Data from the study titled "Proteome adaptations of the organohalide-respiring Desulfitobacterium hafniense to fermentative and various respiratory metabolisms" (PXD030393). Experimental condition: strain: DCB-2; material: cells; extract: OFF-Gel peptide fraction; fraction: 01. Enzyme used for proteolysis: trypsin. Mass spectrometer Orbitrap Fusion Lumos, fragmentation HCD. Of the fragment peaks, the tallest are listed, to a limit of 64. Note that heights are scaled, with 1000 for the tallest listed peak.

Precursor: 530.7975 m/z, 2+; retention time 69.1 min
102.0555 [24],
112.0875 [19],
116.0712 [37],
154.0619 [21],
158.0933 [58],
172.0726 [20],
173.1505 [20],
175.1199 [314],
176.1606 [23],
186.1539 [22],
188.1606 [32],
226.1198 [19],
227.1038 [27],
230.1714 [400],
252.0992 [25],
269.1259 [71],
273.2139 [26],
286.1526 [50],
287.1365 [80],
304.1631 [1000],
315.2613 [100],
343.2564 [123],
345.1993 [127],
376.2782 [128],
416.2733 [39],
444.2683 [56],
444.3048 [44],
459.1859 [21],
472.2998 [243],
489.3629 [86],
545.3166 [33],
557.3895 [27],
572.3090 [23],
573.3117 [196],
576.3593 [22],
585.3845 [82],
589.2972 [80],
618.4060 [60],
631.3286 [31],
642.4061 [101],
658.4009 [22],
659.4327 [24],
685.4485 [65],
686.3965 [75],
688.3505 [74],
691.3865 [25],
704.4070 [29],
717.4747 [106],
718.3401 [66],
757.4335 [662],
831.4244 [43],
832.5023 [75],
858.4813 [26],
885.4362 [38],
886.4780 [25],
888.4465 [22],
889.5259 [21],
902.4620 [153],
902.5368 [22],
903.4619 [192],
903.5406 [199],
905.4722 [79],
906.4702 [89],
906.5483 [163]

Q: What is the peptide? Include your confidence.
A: [TMT6plex]-IELGDER
ID confidence: 99%

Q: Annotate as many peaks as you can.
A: 304.1631 -> y2; 757.4335 -> b5; 230.1714 -> tag ion; 175.1199 -> y1; 472.2998 -> b2; 343.2564 -> b1; 642.4061 -> b4; 315.2613 -> a1; 585.3845 -> b3; 287.1365 -> y2-NH3; 589.2972 -> y5; 718.3401 -> y6; 158.0933 -> y1-NH3; 286.1526 -> y2-H2O; 444.3048 -> a2; 557.3895 -> a3; 858.4813 -> a6; 886.4780 -> b6; 102.0555 -> E immonium; 459.1859 -> y4-NH3; 112.0875 -> R-NH3 immonium

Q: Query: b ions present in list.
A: b1, b2, b3, b4, b5 and b6.

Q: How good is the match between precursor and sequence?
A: The m/z should be 530.7954 in theory, so the error is +3.9 ppm.

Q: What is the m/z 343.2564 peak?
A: The m/z 343.2564 peak is b1, meaning the first residue (I), charge 1+.